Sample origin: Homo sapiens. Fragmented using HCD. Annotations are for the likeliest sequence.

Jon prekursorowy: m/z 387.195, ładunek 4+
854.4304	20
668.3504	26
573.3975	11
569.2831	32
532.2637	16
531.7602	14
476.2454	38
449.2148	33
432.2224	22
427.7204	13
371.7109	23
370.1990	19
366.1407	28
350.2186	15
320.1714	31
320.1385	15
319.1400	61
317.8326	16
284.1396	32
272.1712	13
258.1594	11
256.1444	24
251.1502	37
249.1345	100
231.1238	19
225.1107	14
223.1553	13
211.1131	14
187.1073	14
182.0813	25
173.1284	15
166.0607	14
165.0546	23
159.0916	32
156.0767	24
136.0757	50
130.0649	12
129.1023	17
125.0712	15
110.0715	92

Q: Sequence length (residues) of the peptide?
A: 12 residues in total.

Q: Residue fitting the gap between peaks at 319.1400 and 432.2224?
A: The separation is 113.0824, consistent with leucine or isoleucine (L/I) at residue mass 113.0841.

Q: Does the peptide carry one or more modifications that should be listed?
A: Modifications to report: none.

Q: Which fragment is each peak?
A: [(249.1345, "b2-NH3"), (110.0715, "imm H"), (319.1400, "y2"), (136.0757, "imm Y"), (476.2454, "y7++"), (251.1502, "internal HL"), (449.2148, "b4-NH3"), (159.0916, "imm W"), (569.2831, "y4"), (284.1396, "internal PW"), (320.1714, "b3-NH3"), (668.3504, "y5"), (182.0813, "y1"), (256.1444, "internal PW-CO"), (432.2224, "y3"), (854.4304, "y6"), (532.2637, "y8-H2O++ 13C"), (317.8326, "y7+++"), (350.2186, "internal VHL"), (125.0712, "b2-NH3++"), (225.1107, "b4-NH3++"), (531.7602, "y8-H2O++"), (223.1553, "internal HL-CO"), (427.7204, "y6++")]

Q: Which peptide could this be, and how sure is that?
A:
1) KHAEEPWVHLHY (99%)

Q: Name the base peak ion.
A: m/z 249.1345, ion b2-NH3, the first 2 residues (KH), charge 1+ after loss of ammonia.

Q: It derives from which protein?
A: DNA-directed RNA polymerase III subunit RPC5 (POLR3E, Q9NVU0), residues 199 to 210.

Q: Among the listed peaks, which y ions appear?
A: y1, y2, y3, y4, y5, y6 and y7.